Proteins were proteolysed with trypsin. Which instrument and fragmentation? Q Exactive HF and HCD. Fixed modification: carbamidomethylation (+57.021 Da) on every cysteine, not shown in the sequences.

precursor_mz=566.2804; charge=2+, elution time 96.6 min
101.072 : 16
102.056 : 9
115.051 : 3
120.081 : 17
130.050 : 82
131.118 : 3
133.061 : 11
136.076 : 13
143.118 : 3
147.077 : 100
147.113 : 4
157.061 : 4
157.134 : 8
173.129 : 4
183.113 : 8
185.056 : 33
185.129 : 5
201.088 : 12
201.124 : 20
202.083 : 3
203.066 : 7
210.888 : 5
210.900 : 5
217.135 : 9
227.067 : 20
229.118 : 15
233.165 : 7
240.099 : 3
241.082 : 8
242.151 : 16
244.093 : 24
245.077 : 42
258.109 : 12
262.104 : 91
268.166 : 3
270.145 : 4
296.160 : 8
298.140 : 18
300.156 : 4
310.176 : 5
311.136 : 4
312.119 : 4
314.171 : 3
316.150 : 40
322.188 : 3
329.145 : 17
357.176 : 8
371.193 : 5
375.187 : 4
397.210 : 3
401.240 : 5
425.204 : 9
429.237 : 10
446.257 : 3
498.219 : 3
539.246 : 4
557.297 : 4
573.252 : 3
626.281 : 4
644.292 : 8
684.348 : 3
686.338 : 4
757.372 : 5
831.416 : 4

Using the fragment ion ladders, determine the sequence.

The uncharged mass of the precursor at m/z 566.2804 (2+) is 1130.546 Da.

Series: y; read from: C-terminus; start: water plus a proton (19.018):
y1 147.077: +128.059 = Q
y2 262.104: +115.027 = D
y3 375.187: +113.083 = L/I
From the end of the y ladder to the whole peptide (MH+): 756.37 = residues not identified by this step

b ladder (N-terminus first), start = proton (1.007):
b2 201.124: +200.117 = perhaps L/I + S, or T + V (order unknown)
b3 316.150: +115.026 = D
b4 429.237: +113.087 = L/I
b5 557.297: +128.060 = Q
b6 686.338: +129.041 = E
b7 757.372: +71.034 = A
MH+ minus water minus the last b ion: 356.17 = residues not identified by this step

So far the sequence reads [200.117]DLQEALDQ, with masses in place of the unread parts. Mass does not tell L from I, so L stands for either.

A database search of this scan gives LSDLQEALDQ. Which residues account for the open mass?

200.117 Da is LS, whose residues add up to 200.116.
Whole peptide: calculated 1130.546 Da, measured 1130.546.

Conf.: high
Assigned peaks: {"101.072": "imm(Q)", "102.056": "imm(E)", "130.050": "y1-NH3+", "147.077": "y1+", "157.134": "int. AL-CO", "173.129": "a2+", "183.113": "b2-H2O+", "185.056": "int. SD-H2O", "185.129": "int. AL", "201.088": "int. EA", "201.124": "b2+", "203.066": "int. SD", "229.118": "int. DL", "240.099": "int. QE-H2O", "242.151": "int. LQ", "244.093": "y2-H2O+", "245.077": "y2-NH3+", "258.109": "int. QE", "262.104": "y2+", "296.160": "int. EAL-H2O", "298.140": "b3-H2O+", "300.156": "int. ALD", "311.136": "int. QEA-H2O", "314.171": "int. EAL", "316.150": "b3+", "329.145": "int. QEA", "357.176": "y3-H2O+", "371.193": "int. LQE", "375.187": "y3+", "401.240": "a4+", "429.237": "b4+", "557.297": "b5+", "686.338": "b6+", "757.372": "b7+"}